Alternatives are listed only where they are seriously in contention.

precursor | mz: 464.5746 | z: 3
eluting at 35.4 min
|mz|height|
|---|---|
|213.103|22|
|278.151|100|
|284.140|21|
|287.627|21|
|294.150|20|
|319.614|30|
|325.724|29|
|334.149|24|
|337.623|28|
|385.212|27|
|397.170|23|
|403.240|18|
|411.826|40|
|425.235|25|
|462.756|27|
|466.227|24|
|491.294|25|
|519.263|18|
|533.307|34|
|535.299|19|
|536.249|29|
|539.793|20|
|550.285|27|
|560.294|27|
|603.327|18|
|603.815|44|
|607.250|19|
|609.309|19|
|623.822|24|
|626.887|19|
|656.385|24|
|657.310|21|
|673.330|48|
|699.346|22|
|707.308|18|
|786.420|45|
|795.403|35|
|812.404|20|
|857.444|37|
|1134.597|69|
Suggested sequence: WAGPGKDFALAMK
Chance of being right: 0.90
Mods: none | Molecular formula: C65H98N16O16S | Monoisotopic mass: 1390.7067 Da | Precursor error: -3.4 ppm | Explained intensity: 22% | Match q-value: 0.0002 | From protein: dITP/XTP pyrophosphatase (CC_0146, Q9ABS4) | Species: Caulobacter vibrioides | Observed mass: 1390.702 Da | Stretches of unproven order: G3-K6, D7-F8, A9-A11, M12-K13
Marked peaks:
278.151 → y2
533.307 → y5
795.403 → y7
1134.597 → y11
603.327 → y12^2

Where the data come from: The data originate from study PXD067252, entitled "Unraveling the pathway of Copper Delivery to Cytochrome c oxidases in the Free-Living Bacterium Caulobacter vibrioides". Material from Caulobacter vibrioides NA1000 was analysed. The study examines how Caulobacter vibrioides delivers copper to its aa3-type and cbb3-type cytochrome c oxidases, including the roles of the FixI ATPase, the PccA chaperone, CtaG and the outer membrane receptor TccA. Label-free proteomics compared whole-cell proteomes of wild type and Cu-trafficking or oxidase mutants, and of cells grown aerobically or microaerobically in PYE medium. Sample conditions: strain: NA1000; material: whole cells. Cleavage enzyme: trypsin. Run on timsTOF Pro.